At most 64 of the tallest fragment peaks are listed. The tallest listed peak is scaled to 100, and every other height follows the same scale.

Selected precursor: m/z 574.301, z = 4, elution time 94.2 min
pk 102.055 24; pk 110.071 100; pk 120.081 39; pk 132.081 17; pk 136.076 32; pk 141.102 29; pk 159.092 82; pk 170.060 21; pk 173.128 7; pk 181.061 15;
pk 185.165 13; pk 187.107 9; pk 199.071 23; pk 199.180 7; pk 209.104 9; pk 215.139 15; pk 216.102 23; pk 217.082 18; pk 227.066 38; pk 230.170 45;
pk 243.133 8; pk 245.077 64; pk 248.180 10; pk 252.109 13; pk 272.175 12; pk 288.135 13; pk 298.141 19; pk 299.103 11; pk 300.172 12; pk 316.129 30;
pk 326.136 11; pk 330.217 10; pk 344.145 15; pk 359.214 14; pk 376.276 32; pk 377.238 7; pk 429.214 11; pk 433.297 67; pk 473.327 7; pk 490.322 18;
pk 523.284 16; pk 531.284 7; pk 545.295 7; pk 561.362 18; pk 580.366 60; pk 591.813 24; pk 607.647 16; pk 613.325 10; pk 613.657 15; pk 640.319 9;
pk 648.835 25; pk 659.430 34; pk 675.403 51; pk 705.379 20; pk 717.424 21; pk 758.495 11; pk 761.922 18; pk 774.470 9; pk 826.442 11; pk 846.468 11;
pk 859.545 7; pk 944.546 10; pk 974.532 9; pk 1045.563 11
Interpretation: EDVIWELLNHAQEHFGK(+229.16) (confidence 99%)
Modified residues: a TMT 6/10/11-plex tag on K17
Molecular formula: C102[13C]4H157N26[15N]O30
Intensity explained: 67%
Bond coverage: 15 of 16
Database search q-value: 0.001
Organism: Bos taurus
Measured neutral mass: 2293.175 Da
Order not fixed by the main ion series: E1-D2
Identified fragments:
pk 102.055 24 a1; pk 110.071 100 imm. H; pk 120.081 39 imm. F; pk 132.081 17 ?; pk 136.076 32 ?; pk 141.102 29 ?; pk 159.092 82 imm. W; pk 170.060 21 ?; pk 173.128 7 ?; pk 181.061 15 ?;
pk 185.165 13 ?; pk 187.107 9 ?; pk 199.071 23 ?; pk 199.180 7 ?; pk 209.104 9 HA internal; pk 215.139 15 EL-CO internal; pk 216.102 23 ?; pk 217.082 18 a2; pk 227.066 38 b2-H2O; pk 230.170 45 intact tag;
pk 243.133 8 EL internal; pk 245.077 64 b2; pk 248.180 10 ?; pk 252.109 13 NH internal; pk 272.175 12 IW-CO internal; pk 288.135 13 WE-CO internal; pk 298.141 19 ?; pk 299.103 11 ?; pk 300.172 12 IW internal; pk 316.129 30 WE internal;
pk 326.136 11 b3-H2O; pk 330.217 10 ?; pk 344.145 15 b3; pk 359.214 14 y4^2; pk 376.276 32 y1; pk 377.238 7 ?; pk 429.214 11 IWE internal; pk 433.297 67 y2; pk 473.327 7 ?; pk 490.322 18 ?;
pk 523.284 16 y7^2; pk 531.284 7 ?; pk 545.295 7 ?; pk 561.362 18 ?; pk 580.366 60 y3; pk 591.813 24 y8^2; pk 607.647 16 ?; pk 613.325 10 y13^3; pk 613.657 15 y13^3 M+1; pk 640.319 9 ?;
pk 648.835 25 y9^2; pk 659.430 34 ?; pk 675.403 51 ?; pk 705.379 20 y10^2; pk 717.424 21 y4; pk 758.495 11 ?; pk 761.922 18 y11^2; pk 774.470 9 ?; pk 826.442 11 y12^2; pk 846.468 11 y5;
pk 859.545 7 ?; pk 944.546 10 ?; pk 974.532 9 y6; pk 1045.563 11 y7

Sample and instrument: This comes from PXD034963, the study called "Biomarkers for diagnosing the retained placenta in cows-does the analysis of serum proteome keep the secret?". organism=Bos taurus. Conditions of this sample: material: serum; time: 12-24 h after calving; mixed groups: retained placenta and physiologic puerperium samples plus pooled internal standard. Protease for the digest: trypsin. Spectra were acquired on Q Exactive.